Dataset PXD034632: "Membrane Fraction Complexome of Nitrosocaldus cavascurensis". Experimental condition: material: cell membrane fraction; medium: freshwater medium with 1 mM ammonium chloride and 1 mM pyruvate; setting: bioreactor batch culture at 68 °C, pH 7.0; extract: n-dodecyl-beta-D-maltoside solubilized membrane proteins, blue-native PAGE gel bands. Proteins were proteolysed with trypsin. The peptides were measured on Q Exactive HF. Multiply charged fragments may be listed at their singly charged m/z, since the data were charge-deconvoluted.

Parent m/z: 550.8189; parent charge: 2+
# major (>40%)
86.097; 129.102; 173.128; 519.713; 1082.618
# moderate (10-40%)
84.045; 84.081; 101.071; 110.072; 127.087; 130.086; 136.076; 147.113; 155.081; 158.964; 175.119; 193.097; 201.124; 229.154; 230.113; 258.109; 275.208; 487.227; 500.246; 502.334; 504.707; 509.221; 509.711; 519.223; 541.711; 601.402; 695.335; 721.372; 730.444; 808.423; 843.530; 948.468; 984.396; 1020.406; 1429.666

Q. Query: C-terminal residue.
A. Residue: lysine (K).

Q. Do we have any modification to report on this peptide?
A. Negative.

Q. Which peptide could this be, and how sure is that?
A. QEIEVNIKK (0.99)

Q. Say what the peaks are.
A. 84.045 is immonium E-H2O | 84.081 is immonium K-NH3 | 86.097 is immonium L/I | 101.071 is a1 | 129.102 is y1-H2O | 130.086 is y1-NH3 | 147.113 is y1 | 230.113 is a2 | 258.109 is b2 | 275.208 is y2 | 502.334 is y4 | 601.402 is y5 | 695.335 is b6-H2O | 730.444 is y6 | 808.423 is b7-H2O | 843.530 is y7

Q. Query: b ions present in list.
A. b2.

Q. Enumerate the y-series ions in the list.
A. y1, y2, y4, y5, y6 and y7.

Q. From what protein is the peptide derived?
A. Fe-S oxidoreductase (NCAV_0726, A0A2K5AQL7), residues 302 to 310.

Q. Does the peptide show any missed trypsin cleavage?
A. 1 left uncut: after K8.